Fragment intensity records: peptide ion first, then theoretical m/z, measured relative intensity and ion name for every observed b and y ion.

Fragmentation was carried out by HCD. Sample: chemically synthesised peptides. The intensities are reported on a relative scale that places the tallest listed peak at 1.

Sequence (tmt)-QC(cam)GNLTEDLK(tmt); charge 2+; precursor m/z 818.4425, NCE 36
> 358.23 | 0.42 <b1>
> 376.28 | 0.47 <y1>
> 489.36 | 1.00 <y2>
> 518.26 | 0.09 <b2>
> 604.39 | 0.23 <y3>
> 689.32 | 0.29 <b4>
> 733.43 | 0.16 <y4>
> 802.41 | 0.20 <b5>
> 834.48 | 0.26 <y5>
> 903.46 | 0.08 <b6>
> 1032.50 | 0.14 <b7>
> 1118.63 | 0.17 <y8>
> 1147.53 | 0.68 <b8>
> 1260.61 | 0.21 <b9>
> 1278.66 | 0.31 <y9>

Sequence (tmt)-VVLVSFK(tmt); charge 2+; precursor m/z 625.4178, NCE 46
> 329.24 | 1.00 <b1>
> 376.28 | 0.29 <y1>
> 428.31 | 0.83 <b2>
> 523.34 | 0.18 <y2>
> 541.39 | 0.54 <b3>
> 610.38 | 0.32 <y3>
> 640.46 | 0.15 <b4>
> 709.44 | 0.15 <y4>
> 727.49 | 0.05 <b5>
> 822.53 | 0.08 <y5>
> 921.60 | 0.05 <y6>

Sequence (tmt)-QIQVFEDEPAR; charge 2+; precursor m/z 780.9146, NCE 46
> 175.12 | 0.79 <y1>
> 246.16 | 0.06 <y2>
> 343.21 | 0.78 <y3>
> 358.23 | 1.00 <b1>
> 471.31 | 0.39 <b2>
> 472.25 | 0.35 <y4>
> 587.28 | 0.06 <y5>
> 599.37 | 0.51 <b3>
> 698.44 | 0.15 <b4>
> 716.32 | 0.01 <y6>
> 845.51 | 0.03 <b5>
> 863.39 | 0.02 <y7>
> 962.46 | 0.01 <y8>
> 974.55 | 0.01 <b6>
> 1089.58 | 0.02 <b7>
> 1203.60 | 0.01 <y10>

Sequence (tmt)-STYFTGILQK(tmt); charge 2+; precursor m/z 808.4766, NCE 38
> 317.20 | 0.59 <b1>
> 376.28 | 1.00 <y1>
> 418.25 | 0.66 <b2>
> 504.33 | 0.75 <y2>
> 581.31 | 0.72 <b3>
> 617.42 | 0.81 <y3>
> 728.38 | 0.56 <b4>
> 730.50 | 0.12 <y4>
> 787.52 | 0.49 <y5>
> 829.43 | 0.32 <b5>
> 886.45 | 0.70 <b6>
> 888.57 | 0.42 <y6>
> 999.53 | 0.53 <b7>
> 1035.64 | 0.30 <y7>
> 1112.62 | 0.27 <b8>
> 1198.70 | 0.16 <y8>
> 1240.68 | 0.14 <b9>
> 1299.75 | 0.12 <y9>

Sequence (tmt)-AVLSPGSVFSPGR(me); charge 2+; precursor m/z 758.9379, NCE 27
> 189.13 | 0.17 <y1>
> 301.21 | 0.85 <b1>
> 343.21 | 0.20 <y3>
> 400.28 | 0.97 <b2>
> 430.24 | 0.09 <y4>
> 513.36 | 0.73 <b3>
> 577.31 | 0.07 <y5>
> 600.39 | 1.00 <b4>
> 676.38 | 0.03 <y6>
> 820.43 | 0.05 <y8>
> 841.50 | 0.08 <b7>
> 917.48 | 0.43 <y9>
> 940.57 | 0.07 <b8>
> 1004.52 | 0.20 <y10>
> 1087.63 | 0.04 <b9>
> 1117.60 | 0.09 <y11>
> 1216.67 | 0.08 <y12>

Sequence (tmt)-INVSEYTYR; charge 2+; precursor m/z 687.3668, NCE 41
> 175.12 | 1.00 <y1>
> 338.18 | 0.17 <y2>
> 343.25 | 0.58 <b1>
> 439.23 | 0.11 <y3>
> 457.30 | 0.66 <b2>
> 556.37 | 0.38 <b3>
> 602.29 | 0.39 <y4>
> 643.40 | 0.40 <b4>
> 731.34 | 0.05 <y5>
> 772.44 | 0.77 <b5>
> 818.37 | 0.13 <y6>
> 917.44 | 0.11 <y7>
> 935.50 | 0.17 <b6>
> 1031.48 | 0.22 <y8>
> 1036.55 | 0.04 <b7>

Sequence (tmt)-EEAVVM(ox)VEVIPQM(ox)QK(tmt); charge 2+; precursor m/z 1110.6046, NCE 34
> 359.21 | 0.24 <b1>
> 376.28 | 0.28 <y1>
> 488.26 | 0.42 <b2>
> 504.33 | 0.19 <y2>
> 559.29 | 0.70 <b3>
> 651.37 | 0.07 <y3>
> 658.36 | 1.00 <b4>
> 757.43 | 0.74 <b5>
> 779.43 | 0.01 <y4>
> 876.48 | 0.64 <y5>
> 904.46 | 0.18 <b6>
> 989.57 | 0.07 <y6>
> 1003.53 | 0.09 <b7>
> 1088.63 | 0.04 <y7>
> 1132.58 | 0.14 <b8>
> 1217.68 | 0.04 <y8>
> 1231.64 | 0.12 <b9>
> 1316.74 | 0.03 <y9>
> 1344.73 | 0.08 <b10>

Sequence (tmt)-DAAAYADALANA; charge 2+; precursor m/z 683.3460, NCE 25
> 204.10 | 0.36 <y2>
> 275.14 | 0.22 <y3>
> 558.31 | 0.42 <b4>
> 721.37 | 0.29 <b5>
> 792.41 | 0.20 <b6>
> 907.44 | 0.40 <b7>
> 978.47 | 1.00 <b8>
> 1091.56 | 0.42 <b9>
> 1162.59 | 0.44 <b10>

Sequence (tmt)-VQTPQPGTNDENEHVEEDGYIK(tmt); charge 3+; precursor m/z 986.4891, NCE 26
> 329.24 | 0.30 <b1>
> 376.28 | 0.70 <y1>
> 457.30 | 0.20 <b2>
> 489.36 | 0.30 <y2>
> 558.34 | 0.60 <b3>
> 652.42 | 0.10 <y3>
> 659.85 | 0.60 <y9++>
> 709.44 | 0.80 <y4>
> 724.37 | 0.10 <y10++>
> 781.39 | 0.20 <y11++>
> 783.46 | 0.90 <b5>
> 824.47 | 0.40 <y5>
> 845.91 | 0.30 <y12++>
> 888.92 | 1.00 <b14++>
> 938.46 | 0.90 <b15++>
> 953.51 | 0.40 <y6>
> 1002.98 | 0.40 <b16++>
> 1067.50 | 0.20 <b17++>
> 1082.56 | 0.80 <y7>
> 1088.01 | 0.40 <y17++>
> 1125.01 | 0.40 <b18++>
> 1181.63 | 0.30 <y8>
> 1200.56 | 0.10 <y19++>
> 1235.05 | 0.10 <b20++>
> 1267.65 | 0.20 <b10>
> 1291.60 | 0.10 <b21++>
> 1318.68 | 0.10 <y9>

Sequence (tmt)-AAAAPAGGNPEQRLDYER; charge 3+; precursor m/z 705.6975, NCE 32
> 175.12 | 0.52 <y1>
> 301.21 | 0.20 <b1>
> 304.16 | 0.04 <y2>
> 372.24 | 0.15 <b2>
> 443.28 | 0.21 <b3>
> 467.22 | 0.89 <y3>
> 490.25 | 0.43 <y7++>
> 514.32 | 0.60 <b4>
> 582.25 | 0.05 <y4>
> 603.30 | 0.11 <y9++>
> 660.32 | 0.03 <y10++>
> 682.41 | 0.09 <b6>
> 688.83 | 0.02 <y11++>
> 695.34 | 0.08 <y5>
> 710.88 | 0.09 <b13++>
> 717.34 | 0.03 <y12++>
> 739.43 | 0.04 <b7>
> 767.42 | 0.04 <b14++>
> 796.45 | 0.09 <b8>
> 801.39 | 0.25 <y14++>
> 824.93 | 1.00 <b15++>
> 836.91 | 0.12 <y15++>
> 872.42 | 0.15 <y16++>
> 906.47 | 0.05 <b16++>
> 907.94 | 0.20 <y17++>
> 910.49 | 0.15 <b9>
> 970.99 | 0.33 <b17++>
> 979.50 | 0.37 <y7>
> 1136.59 | 0.07 <b11>

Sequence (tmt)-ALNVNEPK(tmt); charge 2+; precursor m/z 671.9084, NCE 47
> 301.21 | 0.94 <b1>
> 376.28 | 0.29 <y1>
> 414.29 | 0.44 <b2>
> 473.33 | 1.00 <y2>
> 528.33 | 0.78 <b3>
> 602.37 | 0.04 <y3>
> 627.40 | 0.20 <b4>
> 716.41 | 0.08 <y4>
> 741.45 | 0.21 <b5>
> 815.48 | 0.03 <y5>
> 870.49 | 0.07 <b6>
> 929.53 | 0.03 <y6>

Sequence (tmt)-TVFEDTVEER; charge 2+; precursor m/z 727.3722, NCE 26
> 175.12 | 0.50 <y1>
> 304.16 | 0.96 <y2>
> 331.22 | 0.30 <b1>
> 430.29 | 0.24 <b2>
> 433.20 | 0.03 <y3>
> 532.27 | 0.04 <y4>
> 577.35 | 0.11 <b3>
> 633.32 | 1.00 <y5>
> 706.40 | 0.21 <b4>
> 748.35 | 0.17 <y6>
> 821.42 | 1.00 <b5>
> 877.39 | 0.10 <y7>
> 922.47 | 0.19 <b6>
> 1021.54 | 0.25 <b7>
> 1024.46 | 0.29 <y8>
> 1123.53 | 0.26 <y9>
> 1150.58 | 0.63 <b8>
> 1279.63 | 0.27 <b9>

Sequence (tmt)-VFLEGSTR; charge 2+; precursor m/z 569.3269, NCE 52
> 175.12 | 0.85 <y1>
> 276.17 | 0.16 <y2>
> 329.24 | 1.00 <b1>
> 363.20 | 0.04 <y3>
> 420.22 | 0.33 <y4>
> 476.31 | 0.81 <b2>
> 549.26 | 0.05 <y5>
> 589.39 | 0.24 <b3>
> 662.35 | 0.03 <y6>
> 718.43 | 0.09 <b4>
> 775.46 | 0.04 <b5>
> 809.42 | 0.03 <y7>

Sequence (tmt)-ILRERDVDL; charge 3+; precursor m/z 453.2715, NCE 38
> 132.10 | 0.77 <y1>
> 247.13 | 0.46 <y2>
> 306.72 | 0.54 <b3++>
> 343.25 | 1.00 <b1>
> 449.30 | 0.23 <b5++>
> 451.74 | 0.23 <y7++>
> 456.34 | 0.38 <b2>
> 506.81 | 0.23 <b6++>
> 508.28 | 0.23 <y8++>
> 556.34 | 0.23 <b7++>
> 617.33 | 0.15 <y5>
> 746.37 | 0.15 <y6>